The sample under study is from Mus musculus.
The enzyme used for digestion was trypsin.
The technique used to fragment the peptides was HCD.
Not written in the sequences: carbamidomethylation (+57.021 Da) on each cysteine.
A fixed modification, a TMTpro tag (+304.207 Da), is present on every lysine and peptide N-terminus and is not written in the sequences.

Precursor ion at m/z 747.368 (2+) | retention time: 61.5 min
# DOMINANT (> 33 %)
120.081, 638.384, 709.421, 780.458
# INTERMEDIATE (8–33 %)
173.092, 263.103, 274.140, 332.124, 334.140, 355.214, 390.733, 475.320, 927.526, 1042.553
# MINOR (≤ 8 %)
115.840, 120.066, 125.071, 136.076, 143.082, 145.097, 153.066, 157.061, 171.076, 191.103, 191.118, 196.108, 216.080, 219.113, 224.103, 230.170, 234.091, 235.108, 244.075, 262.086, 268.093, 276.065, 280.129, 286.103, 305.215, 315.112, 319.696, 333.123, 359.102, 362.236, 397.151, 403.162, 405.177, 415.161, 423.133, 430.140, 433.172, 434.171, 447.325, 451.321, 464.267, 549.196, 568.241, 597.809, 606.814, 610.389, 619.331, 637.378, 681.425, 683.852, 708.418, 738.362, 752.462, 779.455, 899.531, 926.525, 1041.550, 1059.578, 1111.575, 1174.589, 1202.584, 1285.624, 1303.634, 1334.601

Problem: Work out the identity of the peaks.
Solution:
780.458 → b5
709.421 → b4
120.081 → imm. F
638.384 → b3
1042.553 → b7
927.526 → b6
173.092 → y2-H2O
263.103 → int. FD
475.320 → b2
334.140 → int. AFD
274.140 → y3-H2O
1202.584 → b8
219.113 → int. AF
191.118 → int. AF-CO
899.531 → a6
405.177 → int. AAFD
136.076 → imm. Y
362.236 → b1
752.462 → a5
244.075 → int. CT-H2O
315.112 → int. CTA-H2O
1174.589 → a8
262.086 → int. CT
120.066 → y1
333.123 → int. CTA
276.065 → int. DC
610.389 → a3
235.108 → int. YA
423.133 → int. FDC
191.103 → y2
447.325 → a2
434.171 → y4-H2O
681.425 → a4
1303.634 → b9
234.091 → int. CT-CO
143.082 → int. AA
738.362 → prec-H2O^2
549.196 → y5-H2O
1285.624 → b9-H2O
305.215 → whole tag

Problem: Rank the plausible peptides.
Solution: GLYAAFDCTAT
Certainty: confident

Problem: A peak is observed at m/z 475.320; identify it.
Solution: It is b2 at m/z 475.320: the first 2 residues (GL), charge 1+.